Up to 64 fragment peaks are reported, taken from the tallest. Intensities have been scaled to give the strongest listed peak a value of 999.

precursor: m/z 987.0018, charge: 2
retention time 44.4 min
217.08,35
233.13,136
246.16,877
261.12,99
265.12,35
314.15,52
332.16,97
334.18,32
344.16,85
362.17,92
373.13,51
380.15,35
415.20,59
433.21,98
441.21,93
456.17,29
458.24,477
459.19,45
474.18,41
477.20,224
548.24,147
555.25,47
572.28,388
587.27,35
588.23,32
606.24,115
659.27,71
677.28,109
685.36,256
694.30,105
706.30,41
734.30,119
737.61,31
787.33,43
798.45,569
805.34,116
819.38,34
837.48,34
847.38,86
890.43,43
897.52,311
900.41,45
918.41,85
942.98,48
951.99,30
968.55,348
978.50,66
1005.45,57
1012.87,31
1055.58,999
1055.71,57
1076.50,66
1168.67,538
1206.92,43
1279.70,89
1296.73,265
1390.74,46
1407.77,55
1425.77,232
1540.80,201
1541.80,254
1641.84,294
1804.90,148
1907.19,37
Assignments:
- 246.16: y2 +AR
- 458.24: y4 +PD
- 572.28: y5 +N
- 685.36: y6 +L
- 798.45: y7 +L
- 897.52: y8 +V
- 968.55: y9 +A
- 1055.58: y10 +S
- 1168.67: y11 +L
- 1296.73: y12 +Q
- 1425.77: y13 +E
- 1540.80: y14 +D
- 1641.84: y15 +T
- 1804.90: y16 +Y
- 332.16: b3 +APY
- 433.21: b4 +T
- 548.24: b5 +D
- 677.28: b6 +E
- 805.34: b7 +Q
- 918.41: b8 +L
- 1005.45: b9 +S
- 1076.50: b10 +A
- 344.16: y3-NH3
- 441.21: y4-NH3
- 555.25: y5-NH3
- 1279.70: y12-NH3
- 1407.77: y13-H2O
- 942.98: y17-NH3++
- 314.15: b3-H2O
- 415.20: b4-H2O
- 659.27: b6-H2O
- 787.33: b7-H2O
- 900.41: b8-H2O
- 890.43: a8
- 978.50: parent-NH3++
- 217.08: internal TD
- 233.13: internal PY-CO
- 261.12: internal PY
- 265.12: internal YT
- 362.17: internal PYT
- 373.13: internal DEQ
- 380.15: internal YTD
- 474.18: internal TDEQ
- 477.20: internal PYTD
- 606.24: internal PYTDE
- 734.30: internal PYTDEQ
- 1541.80: y14 isotope
Leading candidate: APYTDEQLSAVLLNPDAR (confidence 0.99)
PTMs: none
Molecular formula: C86H137N23O30
Intensity explained: 92%
Bond coverage: 14 of 17
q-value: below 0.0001
Taxon: Chaetomium thermophilum
Residues the ladder does not order: A1-P2, P15-D16, A17-R18

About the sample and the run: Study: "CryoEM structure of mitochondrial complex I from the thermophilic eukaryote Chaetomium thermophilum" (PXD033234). Sample species: Thermochaetoides thermophila. Recorded for this sample: material: purified mitochondrial complex I. Protease for the digest: trypsin. Instrument: Orbitrap Fusion Lumos, HCD.